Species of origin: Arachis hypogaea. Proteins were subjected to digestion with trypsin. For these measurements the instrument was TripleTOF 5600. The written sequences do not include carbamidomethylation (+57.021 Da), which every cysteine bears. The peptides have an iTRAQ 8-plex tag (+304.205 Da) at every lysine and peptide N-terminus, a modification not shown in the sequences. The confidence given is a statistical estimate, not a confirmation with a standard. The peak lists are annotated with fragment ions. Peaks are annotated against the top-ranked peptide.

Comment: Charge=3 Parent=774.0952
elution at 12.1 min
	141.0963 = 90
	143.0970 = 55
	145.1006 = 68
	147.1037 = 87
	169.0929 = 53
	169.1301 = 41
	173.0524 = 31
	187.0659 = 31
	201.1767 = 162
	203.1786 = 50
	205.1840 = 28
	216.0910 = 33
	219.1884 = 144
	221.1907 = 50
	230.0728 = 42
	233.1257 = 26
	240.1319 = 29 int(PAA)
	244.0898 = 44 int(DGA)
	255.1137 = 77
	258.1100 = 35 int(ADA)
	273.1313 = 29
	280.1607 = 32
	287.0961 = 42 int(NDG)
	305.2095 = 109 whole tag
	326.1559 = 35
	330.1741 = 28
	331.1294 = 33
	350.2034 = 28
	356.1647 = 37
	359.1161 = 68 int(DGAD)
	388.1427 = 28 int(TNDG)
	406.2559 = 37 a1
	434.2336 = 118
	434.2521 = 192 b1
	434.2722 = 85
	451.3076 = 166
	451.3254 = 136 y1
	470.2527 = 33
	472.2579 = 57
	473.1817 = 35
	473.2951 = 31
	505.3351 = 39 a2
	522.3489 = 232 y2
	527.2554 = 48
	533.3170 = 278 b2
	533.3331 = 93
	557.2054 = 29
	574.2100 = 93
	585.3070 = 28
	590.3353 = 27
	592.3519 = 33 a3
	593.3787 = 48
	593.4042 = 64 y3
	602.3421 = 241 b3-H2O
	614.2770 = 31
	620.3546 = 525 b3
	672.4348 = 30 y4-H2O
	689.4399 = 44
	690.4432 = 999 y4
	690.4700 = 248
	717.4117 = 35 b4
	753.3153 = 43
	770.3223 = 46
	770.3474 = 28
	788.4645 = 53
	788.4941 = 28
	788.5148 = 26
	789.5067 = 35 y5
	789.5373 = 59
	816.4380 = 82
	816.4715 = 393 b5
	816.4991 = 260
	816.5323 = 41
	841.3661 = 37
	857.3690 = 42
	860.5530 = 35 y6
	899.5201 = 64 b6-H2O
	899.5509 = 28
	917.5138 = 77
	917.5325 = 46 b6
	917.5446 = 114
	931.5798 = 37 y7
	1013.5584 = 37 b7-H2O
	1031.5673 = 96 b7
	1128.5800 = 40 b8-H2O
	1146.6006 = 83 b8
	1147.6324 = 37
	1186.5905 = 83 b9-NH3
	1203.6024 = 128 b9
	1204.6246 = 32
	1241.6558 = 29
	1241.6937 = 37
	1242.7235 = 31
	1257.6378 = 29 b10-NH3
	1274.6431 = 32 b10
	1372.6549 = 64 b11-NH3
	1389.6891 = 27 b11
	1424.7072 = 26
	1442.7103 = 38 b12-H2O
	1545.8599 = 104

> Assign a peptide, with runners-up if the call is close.
EVSPVTNDGADAAVPAAK
Confidence: 0.99

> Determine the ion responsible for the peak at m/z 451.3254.
The identity of the m/z 451.3254 peak is y1: the last residue (K), charge 1+.

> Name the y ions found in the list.
y1, y2, y3, y4, y5, y6 and y7.